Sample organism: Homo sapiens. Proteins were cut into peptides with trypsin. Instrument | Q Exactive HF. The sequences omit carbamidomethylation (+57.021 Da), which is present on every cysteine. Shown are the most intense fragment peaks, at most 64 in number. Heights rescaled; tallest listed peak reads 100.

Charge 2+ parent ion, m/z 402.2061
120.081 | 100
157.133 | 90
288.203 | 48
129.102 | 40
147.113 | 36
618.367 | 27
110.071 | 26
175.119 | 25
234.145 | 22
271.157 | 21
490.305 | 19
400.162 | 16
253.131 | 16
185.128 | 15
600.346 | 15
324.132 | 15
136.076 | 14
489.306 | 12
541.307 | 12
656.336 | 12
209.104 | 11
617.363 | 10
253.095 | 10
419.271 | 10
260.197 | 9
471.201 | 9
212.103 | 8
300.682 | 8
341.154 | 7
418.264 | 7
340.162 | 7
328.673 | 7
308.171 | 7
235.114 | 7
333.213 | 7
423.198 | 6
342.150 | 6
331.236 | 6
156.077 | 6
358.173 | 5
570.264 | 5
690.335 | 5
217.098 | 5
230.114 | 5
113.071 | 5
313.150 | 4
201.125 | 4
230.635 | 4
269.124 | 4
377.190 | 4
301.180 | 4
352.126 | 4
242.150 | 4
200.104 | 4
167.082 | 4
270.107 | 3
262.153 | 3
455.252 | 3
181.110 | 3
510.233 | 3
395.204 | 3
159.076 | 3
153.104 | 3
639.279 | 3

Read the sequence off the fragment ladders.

At charge 2+, a precursor m/z of 402.2061 gives a neutral mass of 802.398 Da.

y series from the C-terminal end, starting value H2O + H+ (19.018):
y1 147.113: +128.095 = K
y2 234.145: +87.032 = S
y3 333.213: +99.068 = V
y5 541.307: +208.094 = maybe A + H; order not shown
y6 656.336: +115.029 = D
MH+ minus the last y ion: 147.07 = F

Starting from a proton (1.007), the b series reads from the N-terminus:
b? 400.162: +399.155 = residues not identified by this step
b? 471.201: +71.039 = A
b? 570.264: +99.063 = V
The gap from the last b ion to the whole peptide (MH+, less water) is 215.13, which corresponds to maybe K + S; order not shown

The complement of y 541.307 lies 137.06 from b 400.162: H

The sequence assigned to this spectrum is FDHAVSK, and its computed mass is 802.397 Da.

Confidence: near certain
What each peak is:
m/z 147.113: y1
m/z 234.145: y2
m/z 333.213: y3
m/z 541.307: y5
m/z 271.157: y5++
m/z 656.336: y6
m/z 328.673: y6++
m/z 400.162: b3
m/z 471.201: b4
m/z 570.264: b5
m/z 129.102: y1-H2O
m/z 262.153: y5-H2O++
m/z 639.279: b6-H2O
m/z 308.171: int. HAV
m/z 324.132: int. DHA
m/z 395.204: int. HAVS
m/z 423.198: int. DHAV
m/z 110.071: imm(H)
m/z 120.081: imm(F)